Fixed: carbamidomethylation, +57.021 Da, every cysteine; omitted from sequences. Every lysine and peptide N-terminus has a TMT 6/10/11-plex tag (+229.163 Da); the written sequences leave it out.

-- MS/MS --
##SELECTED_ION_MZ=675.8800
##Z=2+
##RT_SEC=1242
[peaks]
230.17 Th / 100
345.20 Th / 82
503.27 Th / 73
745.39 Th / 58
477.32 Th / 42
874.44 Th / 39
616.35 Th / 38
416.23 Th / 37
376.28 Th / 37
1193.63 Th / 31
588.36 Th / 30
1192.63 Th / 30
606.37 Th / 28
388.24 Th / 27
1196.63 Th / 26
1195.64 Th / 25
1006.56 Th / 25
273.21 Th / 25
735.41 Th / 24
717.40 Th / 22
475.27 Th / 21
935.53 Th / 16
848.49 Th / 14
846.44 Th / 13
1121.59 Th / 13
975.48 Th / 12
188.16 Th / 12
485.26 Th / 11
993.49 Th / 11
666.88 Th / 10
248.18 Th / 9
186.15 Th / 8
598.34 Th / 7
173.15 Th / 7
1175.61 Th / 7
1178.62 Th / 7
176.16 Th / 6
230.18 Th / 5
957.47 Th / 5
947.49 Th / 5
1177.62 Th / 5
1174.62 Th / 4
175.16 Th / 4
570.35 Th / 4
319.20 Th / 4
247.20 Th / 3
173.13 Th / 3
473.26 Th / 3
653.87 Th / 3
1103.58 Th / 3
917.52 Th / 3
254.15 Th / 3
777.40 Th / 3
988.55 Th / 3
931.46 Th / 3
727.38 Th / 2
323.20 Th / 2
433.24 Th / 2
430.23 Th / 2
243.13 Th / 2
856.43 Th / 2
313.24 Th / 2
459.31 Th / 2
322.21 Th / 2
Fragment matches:
  376.28 y1
  477.32 y2
  606.37 y3
  735.41 y4
  848.49 y5
  935.53 y6
  1006.56 y7
  345.20 b1
  416.23 b2
  503.27 b3
  616.35 b4
  745.39 b5
  874.44 b6
  975.48 b7
  459.31 y2-H2O
  588.36 y3-H2O
  717.40 y4-H2O
  917.52 y6-H2O
  988.55 y7-H2O
  485.26 b3-H2O
  598.34 b4-H2O
  727.38 b5-H2O
  856.43 b6-H2O
  957.47 b7-H2O
  388.24 a2
  475.27 a3
  846.44 a6
  947.49 a7
  666.88 precursor-H2O++
  243.13 internal LE
  230.17 cleaved tag
First choice: DASLEETK
Match confidence: very strong, 99%
Calculated mass: 1349.7444 Da | Mass error: +0.8 ppm | Explained intensity: 74%

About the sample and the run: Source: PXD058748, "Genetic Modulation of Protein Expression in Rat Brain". Biological source: Rattus norvegicus. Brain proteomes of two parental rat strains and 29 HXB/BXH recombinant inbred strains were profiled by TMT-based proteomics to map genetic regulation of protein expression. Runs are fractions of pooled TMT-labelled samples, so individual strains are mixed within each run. Sample details: material: whole brain. Digest: trypsin. Precursors were fragmented using HCD; instrument: Orbitrap Fusion.